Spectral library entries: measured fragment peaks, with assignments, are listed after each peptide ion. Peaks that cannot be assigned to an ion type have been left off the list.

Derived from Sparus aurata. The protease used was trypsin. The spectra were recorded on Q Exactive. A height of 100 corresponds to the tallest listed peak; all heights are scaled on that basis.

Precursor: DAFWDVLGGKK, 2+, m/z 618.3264
86.097,45 "imm. L/I"
120.080,100 "imm. F"
129.102,18 "y1-H2O"
130.086,6 "y1-NH3"
147.112,8 "y1"
159.076,18 "a2"
159.091,21 "imm. W"
186.123,5 "int GK"
187.070,17 "b2"
334.137,8 "b3"
389.248,11 "y4"
449.180,5 "int FWD"
451.756,5 "y8(2+)"
502.332,11 "y5"
525.291,9 "y9(2+)"
601.400,11 "y6"
716.426,32 "y7"
902.505,31 "y8"
1049.572,6 "y9"
ID confidence: confident, 99%